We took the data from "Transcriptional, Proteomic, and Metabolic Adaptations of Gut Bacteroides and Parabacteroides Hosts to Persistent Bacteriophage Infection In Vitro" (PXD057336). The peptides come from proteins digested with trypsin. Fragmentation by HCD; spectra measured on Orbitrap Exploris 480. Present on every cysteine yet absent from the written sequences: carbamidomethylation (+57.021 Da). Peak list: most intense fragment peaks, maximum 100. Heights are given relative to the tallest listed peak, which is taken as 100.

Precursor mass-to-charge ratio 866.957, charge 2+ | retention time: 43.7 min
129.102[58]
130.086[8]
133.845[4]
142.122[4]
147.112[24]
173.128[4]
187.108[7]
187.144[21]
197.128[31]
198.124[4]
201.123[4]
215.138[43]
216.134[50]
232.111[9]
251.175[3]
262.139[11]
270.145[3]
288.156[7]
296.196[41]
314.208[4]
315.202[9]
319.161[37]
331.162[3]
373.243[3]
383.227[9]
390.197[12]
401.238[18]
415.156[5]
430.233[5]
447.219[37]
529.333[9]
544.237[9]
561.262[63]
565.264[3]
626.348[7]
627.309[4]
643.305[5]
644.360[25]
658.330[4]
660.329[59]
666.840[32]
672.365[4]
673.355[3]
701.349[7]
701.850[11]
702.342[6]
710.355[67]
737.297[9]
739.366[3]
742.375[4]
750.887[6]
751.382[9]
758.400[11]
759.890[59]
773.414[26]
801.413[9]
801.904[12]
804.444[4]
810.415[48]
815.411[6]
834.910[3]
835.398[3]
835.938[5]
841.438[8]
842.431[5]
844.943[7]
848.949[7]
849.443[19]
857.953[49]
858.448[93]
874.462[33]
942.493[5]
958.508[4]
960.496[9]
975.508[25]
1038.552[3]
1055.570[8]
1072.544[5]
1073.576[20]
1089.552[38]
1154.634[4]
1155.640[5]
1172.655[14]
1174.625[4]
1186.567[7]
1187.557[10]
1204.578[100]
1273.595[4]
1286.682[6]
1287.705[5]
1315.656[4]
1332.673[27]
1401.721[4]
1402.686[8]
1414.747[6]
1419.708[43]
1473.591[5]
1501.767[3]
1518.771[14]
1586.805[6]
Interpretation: ITVSKDNTTIVNGAGDK
Certainty: 0.99
PTMs: none
Molecular formula: C72H125N21O28
Residues whose order the peaks leave open: none
Peaks accounted for: y1 = 147.112, y2 = 262.139, y3 = 319.161, y4 = 390.197, y5 = 447.219, y6 = 561.262, y7 = 660.329, y8 = 773.414, y9 = 874.462, y10 = 975.508, y11 = 1089.552, y12 = 1204.578, y13 = 1332.673, y13^2 = 666.840, y14 = 1419.708, y14^2 = 710.355, y15 = 1518.771, y15^2 = 759.890, y16^2 = 810.415, b2 = 215.138, b3 = 314.208, b4 = 401.238, b5 = 529.333, b6 = 644.360, b7 = 758.400, b8^2 = 430.233, b9 = 960.496, b10 = 1073.576, b11 = 1172.655, b12 = 1286.682, b13^2 = 672.365, b14 = 1414.747, b16 = 1586.805, y1-H2O = 129.102, y1-NH3 = 130.086, y6-NH3 = 544.237, y7-NH3 = 643.305, y12-H2O = 1186.567, y12-NH3 = 1187.557, y13-NH3 = 1315.656, y13-NH3^2 = 658.330, y14-NH3 = 1402.686, y14-H2O^2 = 701.349, y15-H2O^2 = 750.887, y15-NH3^2 = 751.382, y16-H2O^2 = 801.413, y16-NH3^2 = 801.904, b2-H2O = 197.128, b3-H2O = 296.196, b4-H2O = 383.227, b6-H2O = 626.348, b8-H2O = 841.438, b8-NH3 = 842.431, b9-H2O = 942.493, b10-H2O = 1055.570, b11-H2O = 1154.634, a2 = 187.144, a4 = 373.243, p-H2O^2 = 857.953, p-NH3^2 = 858.448, int. TV-CO = 173.128, int. VS = 187.108, int. SK-H2O = 198.124, int. TV = 201.123, int. SK = 216.134, int. TVS-H2O = 270.145, int. TVS = 288.156, int. VSK = 315.202, int. SKD = 331.162, y14-H2O^2 isotope = 701.850, b11-H2O isotope = 1155.640